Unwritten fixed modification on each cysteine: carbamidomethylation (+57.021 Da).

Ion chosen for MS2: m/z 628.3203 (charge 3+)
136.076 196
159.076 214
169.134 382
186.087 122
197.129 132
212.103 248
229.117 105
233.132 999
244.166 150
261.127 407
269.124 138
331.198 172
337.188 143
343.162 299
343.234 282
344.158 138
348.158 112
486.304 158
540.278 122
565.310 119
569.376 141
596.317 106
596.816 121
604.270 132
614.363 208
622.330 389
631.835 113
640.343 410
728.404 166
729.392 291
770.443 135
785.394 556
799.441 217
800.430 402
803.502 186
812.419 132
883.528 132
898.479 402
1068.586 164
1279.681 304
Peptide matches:
#1 M[Oxidation]LSAGQPNGLLYGPHSPK: 99%
Modifications: oxidation on M1
Calculated mass: 1881.9407 Da
Mass error: -0.9 ppm
Intensity explained: 60%
Backbone bonds with an ion: 10 of 17
Source protein: Lipoprotein (C7S16_3770, A0AAW9D4R8)
Position in protein: 203-220
Precursor neutral mass: 1881.939 Da
Stretches of unproven order: M1-L2, A4-Q6, P7-N8, G9-L10, P14-H15, P17-K18
Annotated peaks: immonium Y (136.076), int. SA (159.076), int. GQ (186.087), b2-CH4SO (197.129), int. PN (212.103), a2 (233.132), y2 (244.166), b2 (261.127), int. PNG (269.124), y3 (331.198), int. SAGQ (344.158), b3 (348.158), b6-CH4SO (540.278), y5 (565.310), y6 (622.330), y12-NH3²⁺ (631.835), y12²⁺ (640.343), y7 (785.394), y8 (898.479), y10 (1068.586), y12 (1279.681)

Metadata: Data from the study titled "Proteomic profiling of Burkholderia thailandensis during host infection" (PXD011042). The study's record names Homo sapiens and Burkholderia thailandensis. Sample details: extract: total lysate (input); fraction: gel band 9. Protease: trypsin. The data come from Q Exactive.